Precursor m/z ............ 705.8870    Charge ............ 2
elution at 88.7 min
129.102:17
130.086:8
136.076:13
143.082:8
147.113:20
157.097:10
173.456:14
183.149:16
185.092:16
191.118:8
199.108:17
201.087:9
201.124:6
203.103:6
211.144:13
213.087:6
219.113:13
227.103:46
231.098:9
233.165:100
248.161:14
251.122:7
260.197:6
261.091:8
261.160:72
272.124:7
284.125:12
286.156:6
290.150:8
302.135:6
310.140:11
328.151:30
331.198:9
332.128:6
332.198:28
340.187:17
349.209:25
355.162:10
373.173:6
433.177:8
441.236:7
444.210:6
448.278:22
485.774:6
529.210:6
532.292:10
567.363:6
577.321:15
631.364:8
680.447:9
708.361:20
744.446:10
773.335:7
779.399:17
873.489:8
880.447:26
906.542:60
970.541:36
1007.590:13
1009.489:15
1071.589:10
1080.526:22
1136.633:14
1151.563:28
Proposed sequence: LPETPELVLM[+15.9949]PR - good
Chemical formula: C63H107N15O19S; Monoisotopic mass: 1409.7588 Da; Precursor error: +0.4 ppm; Cleavages seen: 7 of 11; From protein: arginase (cad, D5RE99); Residues the ladder does not order: L1-P2, L9-R12
Explained peaks:
906.542: y8-CH4SO
970.541: y8
340.187: b3
183.149: a2
1136.633: y10-CH4SO
1007.590: y9-CH4SO
211.144: b2
744.446: y6
532.292: y4
1071.589: y9
680.447: y6-CH4SO
873.489: y7
631.364: y5
441.236: b4
485.774: y8^2+
567.363: y5-CH4SO
Probably mixed in: LFAAETAMEVTTK [z=2] - y1 147.113, y2 248.161, b2 261.160, b3 332.198, y3 349.209, y4 448.278, y5 577.321, y6 708.361, y7 779.399, y8 880.447, y9 1009.489, y10 1080.526, y11 1151.563

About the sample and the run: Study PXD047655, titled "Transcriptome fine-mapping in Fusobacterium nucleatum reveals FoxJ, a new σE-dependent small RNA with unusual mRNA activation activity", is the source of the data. The sample under study is from Fusobacterium nucleatum subsp. nucleatum ATCC 23726. Sample conditions: strain: ATCC 23726; material: cells; genome: NZ_CP028109.1. Protease: trypsin. Setup: Orbitrap Fusion, HCD.